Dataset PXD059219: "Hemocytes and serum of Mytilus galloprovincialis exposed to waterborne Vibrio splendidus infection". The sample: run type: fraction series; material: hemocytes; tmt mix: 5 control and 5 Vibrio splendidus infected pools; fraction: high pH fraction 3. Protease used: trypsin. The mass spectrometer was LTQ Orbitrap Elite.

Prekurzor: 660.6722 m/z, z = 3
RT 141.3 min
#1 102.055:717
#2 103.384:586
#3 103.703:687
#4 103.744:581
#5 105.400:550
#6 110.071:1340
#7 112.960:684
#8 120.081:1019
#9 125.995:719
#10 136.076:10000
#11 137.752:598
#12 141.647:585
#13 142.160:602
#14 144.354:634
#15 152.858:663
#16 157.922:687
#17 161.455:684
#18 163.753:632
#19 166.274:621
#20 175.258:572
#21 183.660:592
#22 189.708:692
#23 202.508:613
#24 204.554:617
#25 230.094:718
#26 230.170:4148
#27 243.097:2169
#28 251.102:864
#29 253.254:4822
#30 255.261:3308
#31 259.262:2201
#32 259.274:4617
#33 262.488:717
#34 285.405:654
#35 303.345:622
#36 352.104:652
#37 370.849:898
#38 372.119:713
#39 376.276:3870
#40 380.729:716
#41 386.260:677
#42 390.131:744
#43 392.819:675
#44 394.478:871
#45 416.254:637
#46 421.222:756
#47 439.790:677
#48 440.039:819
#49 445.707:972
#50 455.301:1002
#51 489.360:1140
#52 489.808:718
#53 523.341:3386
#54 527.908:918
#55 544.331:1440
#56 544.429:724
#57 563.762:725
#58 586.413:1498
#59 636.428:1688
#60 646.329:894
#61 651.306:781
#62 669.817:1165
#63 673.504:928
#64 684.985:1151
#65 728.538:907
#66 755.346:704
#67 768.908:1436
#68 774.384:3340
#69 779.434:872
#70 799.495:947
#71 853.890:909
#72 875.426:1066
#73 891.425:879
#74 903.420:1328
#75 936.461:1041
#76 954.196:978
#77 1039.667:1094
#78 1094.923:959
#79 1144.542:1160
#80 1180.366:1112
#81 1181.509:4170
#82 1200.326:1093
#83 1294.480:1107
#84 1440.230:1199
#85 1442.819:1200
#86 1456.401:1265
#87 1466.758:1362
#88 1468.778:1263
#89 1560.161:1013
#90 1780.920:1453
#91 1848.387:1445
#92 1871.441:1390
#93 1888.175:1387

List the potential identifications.
1. [+42.0106]-GSK[+229.1629]DDEYDYLFK[+229.1629] (very high, 99%)

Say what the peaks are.
imm(Y) 136.076, b8 1181.509, tag ion 230.170, y1 376.276, y2 523.341, b5 774.384, y3 636.428, b3 544.331, b6 903.420, a6 875.426, imm(F) 120.081, y4 799.495, imm(E) 102.055

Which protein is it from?
Ras-related protein Rab-11A (MGAL_10B039639, A0A8B6FM48), residues 2 to 13.